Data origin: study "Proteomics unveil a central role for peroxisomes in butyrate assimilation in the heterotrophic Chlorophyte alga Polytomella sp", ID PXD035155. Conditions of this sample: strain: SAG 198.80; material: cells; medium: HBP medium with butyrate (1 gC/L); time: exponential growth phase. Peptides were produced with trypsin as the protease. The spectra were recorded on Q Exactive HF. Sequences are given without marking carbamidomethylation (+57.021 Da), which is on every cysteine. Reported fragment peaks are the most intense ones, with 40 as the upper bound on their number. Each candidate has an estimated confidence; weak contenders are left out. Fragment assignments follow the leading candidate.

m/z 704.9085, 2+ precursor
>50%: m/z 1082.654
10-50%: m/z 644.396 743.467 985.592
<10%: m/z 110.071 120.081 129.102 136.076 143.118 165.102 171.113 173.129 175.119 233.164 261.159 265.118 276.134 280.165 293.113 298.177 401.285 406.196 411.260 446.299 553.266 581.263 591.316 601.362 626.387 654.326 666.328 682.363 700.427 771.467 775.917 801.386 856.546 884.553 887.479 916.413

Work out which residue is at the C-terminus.
K, that is, lysine.

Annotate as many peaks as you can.
644.396 is y6, 985.592 is y9, 743.467 is y7, 120.081 is immonium F, 856.546 is y8, 233.164 is a2, 261.159 is b2, 136.076 is immonium Y, 406.196 is internal-LYE, 411.260 is internal-IVPT, 553.266 is b4, 298.177 is internal-VPT, 280.165 is internal-VPT-H2O, 626.387 is y6-H2O, 129.102 is y1-H2O, 446.299 is y4

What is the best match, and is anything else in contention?
1. FLYEIVPTVLSK, 0.99